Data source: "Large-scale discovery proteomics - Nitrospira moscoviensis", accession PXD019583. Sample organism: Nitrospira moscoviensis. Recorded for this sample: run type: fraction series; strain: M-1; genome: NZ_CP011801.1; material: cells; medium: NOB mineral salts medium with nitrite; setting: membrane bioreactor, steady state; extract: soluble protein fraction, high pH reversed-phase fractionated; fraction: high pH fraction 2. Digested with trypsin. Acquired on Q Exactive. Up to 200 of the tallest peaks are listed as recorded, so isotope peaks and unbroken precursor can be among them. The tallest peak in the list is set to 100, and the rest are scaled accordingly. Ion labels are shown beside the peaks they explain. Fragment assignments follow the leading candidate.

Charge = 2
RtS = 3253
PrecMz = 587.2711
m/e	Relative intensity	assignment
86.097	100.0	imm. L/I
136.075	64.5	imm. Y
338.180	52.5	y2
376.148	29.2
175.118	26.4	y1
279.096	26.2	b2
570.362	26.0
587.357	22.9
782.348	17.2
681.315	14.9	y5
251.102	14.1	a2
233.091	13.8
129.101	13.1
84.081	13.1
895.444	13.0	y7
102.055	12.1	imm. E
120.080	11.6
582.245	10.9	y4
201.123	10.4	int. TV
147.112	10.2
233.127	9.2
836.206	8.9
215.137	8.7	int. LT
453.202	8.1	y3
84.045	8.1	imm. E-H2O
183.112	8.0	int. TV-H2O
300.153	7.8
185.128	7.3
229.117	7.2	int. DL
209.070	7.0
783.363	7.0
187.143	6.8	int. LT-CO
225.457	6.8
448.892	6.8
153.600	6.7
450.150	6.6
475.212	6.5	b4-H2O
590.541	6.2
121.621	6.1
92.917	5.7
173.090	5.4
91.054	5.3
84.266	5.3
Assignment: YDLTVEDYR
ID confidence: 99%
PTMs: none; Error: -6.2 ppm; Matched intensity: 60%; Bonds covered: 6 of 8; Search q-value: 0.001; From protein: Cytochrome c (NITMOv2_2277, A0A0K2GCL8); Organism: Nitrospira moscoviensis; Observed mass: 1172.528 Da